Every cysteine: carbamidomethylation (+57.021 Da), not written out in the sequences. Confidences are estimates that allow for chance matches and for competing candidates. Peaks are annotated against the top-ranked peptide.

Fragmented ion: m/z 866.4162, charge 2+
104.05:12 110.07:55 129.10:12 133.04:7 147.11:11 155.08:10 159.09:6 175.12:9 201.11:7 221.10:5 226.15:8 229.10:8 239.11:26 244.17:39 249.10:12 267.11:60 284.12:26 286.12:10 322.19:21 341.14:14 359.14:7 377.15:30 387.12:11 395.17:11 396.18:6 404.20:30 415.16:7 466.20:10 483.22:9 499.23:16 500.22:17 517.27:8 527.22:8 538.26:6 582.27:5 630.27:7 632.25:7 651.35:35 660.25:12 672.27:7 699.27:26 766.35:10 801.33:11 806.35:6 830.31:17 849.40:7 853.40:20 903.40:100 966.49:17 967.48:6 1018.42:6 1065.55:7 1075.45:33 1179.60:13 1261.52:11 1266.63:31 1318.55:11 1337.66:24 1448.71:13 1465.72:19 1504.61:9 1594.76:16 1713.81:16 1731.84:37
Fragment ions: 267.11 -> b2 | 110.07 -> immonium H | 651.35 -> y5 | 1266.63 -> y11 | 377.15 -> b3-H2O | 239.11 -> a2 | 1337.66 -> y12 | 322.19 -> y2 | 853.40 -> y7 | 1465.72 -> y13 | 966.49 -> y8 | 1594.76 -> y14 | 1179.60 -> y10 | 1448.71 -> y13-NH3 | 249.10 -> b2-H2O | 395.17 -> b3 | 766.35 -> b7 | 466.20 -> b4 | 175.12 -> y1 | 1065.55 -> y9 | 538.26 -> y4
Rank 1: HEQASNVLSDISEFR [0.99]
Modifications: none | Monoisotopic mass: 1730.8224 Da | Precursor mass error: -2.6 ppm | Explained intensity: 41% | Bond coverage: 12 of 14 | Order not shown by the fragments: S9-D10, S12-E13
Probably mixed in: MPGEGWGDPCELCPK (2+, m/z 866.86): 147.11 -> y1 | 229.10 -> b2 | 244.17 -> y2 | 286.12 -> b3 | 404.20 -> y3 | 415.16 -> b4 | 806.35 -> y6 | 830.31 -> b8 | 903.40 -> y7 | 1018.42 -> y8 | 1075.45 -> y9 | 1318.55 -> y11 | 1504.61 -> y13

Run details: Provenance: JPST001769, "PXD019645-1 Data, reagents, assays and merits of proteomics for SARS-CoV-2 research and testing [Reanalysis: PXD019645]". The enzyme used for digestion was trypsin. Measurements were performed with Orbitrap Fusion Lumos as the instrument.